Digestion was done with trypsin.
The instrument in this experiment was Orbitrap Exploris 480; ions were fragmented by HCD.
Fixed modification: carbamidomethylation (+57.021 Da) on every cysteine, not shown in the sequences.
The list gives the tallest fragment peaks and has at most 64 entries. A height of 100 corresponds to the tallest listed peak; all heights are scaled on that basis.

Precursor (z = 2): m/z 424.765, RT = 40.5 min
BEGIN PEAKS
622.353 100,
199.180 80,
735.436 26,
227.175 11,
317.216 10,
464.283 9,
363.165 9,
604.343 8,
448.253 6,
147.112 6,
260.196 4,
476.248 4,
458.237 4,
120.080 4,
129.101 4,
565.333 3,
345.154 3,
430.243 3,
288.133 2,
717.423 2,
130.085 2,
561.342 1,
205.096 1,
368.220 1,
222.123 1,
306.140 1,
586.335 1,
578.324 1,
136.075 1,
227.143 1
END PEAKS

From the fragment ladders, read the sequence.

The neutral mass is 847.515 Da for the 2+ precursor at m/z 424.765.

y ions in order from the C-terminus, measured from water plus a proton (19.018):
y1 147.112: +128.094 = K
y2 260.196: +113.084 = L/I
y3 317.216: +57.020 = G
y4 464.283: +147.067 = F
y5 565.333: +101.050 = T
y6 622.353: +57.020 = G
y7 735.436: +113.083 = L/I
Remainder from the last y ion to MH+: 113.09 = L/I

The peptide that matches is LIGTFGLK, with a calculated mass of 847.517 Da. These steps cannot tell L from I.

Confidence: firm, 99%
Annotation: {"147.112": "y1", "260.196": "y2", "317.216": "y3", "464.283": "y4", "565.333": "y5", "622.353": "y6", "735.436": "y7", "368.220": "y7 2+", "227.175": "b2", "129.101": "y1-H2O", "130.085": "y1-NH3", "604.343": "y6-H2O", "717.423": "y7-H2O", "199.180": "a2", "205.096": "internal-FG", "363.165": "internal-GTFG", "120.080": "F immonium"}